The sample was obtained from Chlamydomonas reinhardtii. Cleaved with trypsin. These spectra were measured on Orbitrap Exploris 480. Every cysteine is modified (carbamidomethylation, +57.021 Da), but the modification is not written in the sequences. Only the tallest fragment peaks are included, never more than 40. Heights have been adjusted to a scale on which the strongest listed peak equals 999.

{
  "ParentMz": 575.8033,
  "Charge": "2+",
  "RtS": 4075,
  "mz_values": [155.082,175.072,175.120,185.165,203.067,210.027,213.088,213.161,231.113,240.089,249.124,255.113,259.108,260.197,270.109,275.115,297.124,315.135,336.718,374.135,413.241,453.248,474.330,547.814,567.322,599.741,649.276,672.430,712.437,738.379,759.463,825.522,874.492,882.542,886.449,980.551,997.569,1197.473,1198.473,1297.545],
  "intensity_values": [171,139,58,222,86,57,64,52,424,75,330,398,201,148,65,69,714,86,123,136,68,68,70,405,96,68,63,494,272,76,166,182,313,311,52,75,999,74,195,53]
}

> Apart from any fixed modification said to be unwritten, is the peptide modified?
No modifications to list.

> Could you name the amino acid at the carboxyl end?
K, lysine.

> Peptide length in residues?
10 residues long.

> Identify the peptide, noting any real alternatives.
EFDSPTTLLK [99%]

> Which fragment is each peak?
y6 = 672.430, a2 = 249.124, y8 = 874.492, b2-18 = 259.108, y7 = 759.463, y2 = 260.197, b3-18 = 374.135, y6^2 = 336.718, y4 = 474.330, int PTTL = 413.241

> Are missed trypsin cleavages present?
There are none.